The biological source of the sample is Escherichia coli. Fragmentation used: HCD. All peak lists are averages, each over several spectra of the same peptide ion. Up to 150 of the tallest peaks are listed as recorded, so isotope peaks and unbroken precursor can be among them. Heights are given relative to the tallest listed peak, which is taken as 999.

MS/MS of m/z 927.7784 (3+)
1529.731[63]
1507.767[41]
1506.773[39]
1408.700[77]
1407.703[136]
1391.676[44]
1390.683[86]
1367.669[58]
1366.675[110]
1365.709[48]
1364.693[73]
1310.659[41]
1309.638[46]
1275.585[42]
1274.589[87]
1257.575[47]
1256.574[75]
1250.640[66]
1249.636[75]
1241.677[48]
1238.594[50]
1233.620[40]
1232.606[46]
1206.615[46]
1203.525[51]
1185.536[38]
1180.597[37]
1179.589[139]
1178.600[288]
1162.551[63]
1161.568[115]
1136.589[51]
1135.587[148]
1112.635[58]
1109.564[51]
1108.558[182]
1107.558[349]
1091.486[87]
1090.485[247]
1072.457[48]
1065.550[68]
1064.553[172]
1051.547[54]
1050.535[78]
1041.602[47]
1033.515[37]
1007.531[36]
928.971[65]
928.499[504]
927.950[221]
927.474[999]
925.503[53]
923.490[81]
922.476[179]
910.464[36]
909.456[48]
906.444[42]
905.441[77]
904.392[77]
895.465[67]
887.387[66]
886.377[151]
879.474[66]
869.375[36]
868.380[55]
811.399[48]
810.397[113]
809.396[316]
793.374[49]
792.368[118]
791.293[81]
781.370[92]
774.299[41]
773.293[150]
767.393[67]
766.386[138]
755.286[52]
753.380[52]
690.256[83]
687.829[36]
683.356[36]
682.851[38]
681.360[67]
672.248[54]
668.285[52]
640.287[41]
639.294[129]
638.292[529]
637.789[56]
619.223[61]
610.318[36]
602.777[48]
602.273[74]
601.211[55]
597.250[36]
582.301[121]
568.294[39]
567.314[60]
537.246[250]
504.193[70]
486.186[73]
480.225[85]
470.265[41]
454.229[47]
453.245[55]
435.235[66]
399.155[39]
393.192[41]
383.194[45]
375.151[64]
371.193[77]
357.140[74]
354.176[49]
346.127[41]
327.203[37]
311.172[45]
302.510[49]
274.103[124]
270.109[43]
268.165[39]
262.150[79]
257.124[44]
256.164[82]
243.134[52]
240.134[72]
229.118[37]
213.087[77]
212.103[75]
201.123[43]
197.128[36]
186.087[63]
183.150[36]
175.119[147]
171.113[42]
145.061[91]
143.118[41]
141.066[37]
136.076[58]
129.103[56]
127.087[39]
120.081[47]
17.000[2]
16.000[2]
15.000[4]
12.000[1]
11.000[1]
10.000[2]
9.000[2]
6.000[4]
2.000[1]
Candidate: SGETEDATIADLAVGTAAGQIK(+43.99)TGSMSR, probability 99%
Elemental formula: C112H189N33O47S
Calculated mass: 2780.3134 Da
Matched intensity: 35%
Protein match: Enolase (eno, P0A6P9)
Protein positions: 372-399
Protein's organism: Escherichia coli
Peak annotations: 143.118 = AV-CO internal, 145.061 = b2, 171.113 = AV internal, 175.119 = y1, 186.087 = GQ internal, 201.123 = DL-CO internal, 229.118 = DL internal, 257.124 = AGQ internal, 262.150 = y2, 274.103 = b3, 346.127 = TED internal, 357.140 = b4-H2O, 371.193 = ADLA internal, 375.151 = b4, 393.192 = y3, 480.225 = y4, 486.186 = b5-H2O, 504.193 = b5, 537.246 = y5, 601.211 = b6-H2O, 619.223 = b6, 638.292 = y6, 639.294 = y6+i, 640.287 = y6+2i, 672.248 = b7-H2O, 690.256 = b7, 773.293 = b8-H2O, 774.299 = b8-H2O+i, 791.293 = b8, 792.368 = y7-H2O, 793.374 = y7-H2O+i, 886.377 = b9-H2O, 887.387 = b9-H2O+i, 904.392 = b9, 905.441 = y8-H2O, 906.444 = y8-H2O+i, 1033.515 = y9-H2O, 1072.457 = b11-H2O, 1161.568 = y11-H2O, 1162.551 = y11-NH3, 1179.589 = y11, 1180.597 = y11+i, 1185.536 = b12-H2O, 1203.525 = b12, 1232.606 = y12-H2O, 1233.620 = y12-H2O+i, 1256.574 = b13-H2O, 1257.575 = b13-H2O+i, 1274.589 = b13, 1275.585 = b13+i, 1390.683 = y14-H2O, 1391.676 = y14-H2O+i, 1507.767 = y15